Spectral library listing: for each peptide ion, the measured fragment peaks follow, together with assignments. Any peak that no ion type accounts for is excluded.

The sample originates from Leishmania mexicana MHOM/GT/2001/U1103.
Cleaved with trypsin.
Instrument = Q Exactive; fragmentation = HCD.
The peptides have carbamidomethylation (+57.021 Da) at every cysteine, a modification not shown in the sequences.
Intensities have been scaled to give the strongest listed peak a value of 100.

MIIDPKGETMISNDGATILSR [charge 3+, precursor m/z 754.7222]
183.114 6 int(IS-H2O)
201.123 14 int(IS)
217.137 100 a2
226.155 23 int(PK)
230.113 5 int(GAT)
231.097 33 int(ET)
245.131 42 b2
262.152 13 y2
341.181 6 b6-NH3++
375.234 21 y3
488.320 12 y4
513.266 16 int(PKGET)
589.366 34 y5
644.308 45 int(PKGETM)
660.405 15 y6
717.424 84 y7
832.456 26 y8
946.497 20 y9
985.497 18 b9
1015.514 14 y10-H2O
1016.504 25 y10-NH3
1033.524 61 y10
1116.533 6 b10
1146.604 7 y11
1277.640 6 y12
Assignment confidence: confident, 99%

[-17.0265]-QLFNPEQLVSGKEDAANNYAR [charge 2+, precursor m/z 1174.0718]
197.128 4 a2
199.107 13 int(PE-CO)
212.103 8 int(NP)
226.118 4 int(VSG-H2O)
227.102 44 int(PE)
242.149 4 int(QL)
244.129 18 int(VSG)
246.156 12 y2
262.118 38 int(FN)
341.146 7 int(NPE)
355.161 95 b3-NH3
372.189 11 b3
409.219 7 y3
458.238 12 a4
468.244 20 int(PEQL)
469.204 8 b4-NH3
486.235 35 b4
506.236 4 y4-NH3
523.259 12 y4
567.315 7 int(PEQLV)
583.288 10 b5
637.302 15 y5
695.308 18 b6-NH3
708.344 10 y6
712.331 19 b6
779.380 72 y7
840.390 4 b7
877.369 4 y8-NH3
894.409 24 y8
931.453 4 y17++
931.956 8 y17++ isotope
953.472 16 b8
1023.449 24 y9
1151.552 14 y10
1191.540 3 y11-NH3
1208.560 37 y11
1278.574 13 y12-NH3
1295.599 100 y12
1377.649 6 y13-NH3
1378.647 7 y13-NH3 isotope
1394.667 54 y13
1507.747 33 y14
1508.751 34 y14 isotope
1618.773 13 y15-NH3
1764.831 4 y16
Assignment confidence: confident, 99%

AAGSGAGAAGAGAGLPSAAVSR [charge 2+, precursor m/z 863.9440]
200.103 14 b3
245.125 7 y2-NH3
262.151 14 y2
326.146 8 b5-H2O
327.166 18 int(PSAA)
344.156 8 b5
397.182 16 b6-H2O
432.255 8 y4
454.204 17 b7-H2O
472.215 6 b7
525.242 22 b8-H2O
687.380 87 y7
857.484 35 y9
928.518 19 y10
985.544 81 y11
1056.569 24 y12
1113.599 100 y13
1184.643 74 y14
1255.674 21 y15
1312.694 36 y16
1440.760 5 y18
Assignment confidence: confident, 99%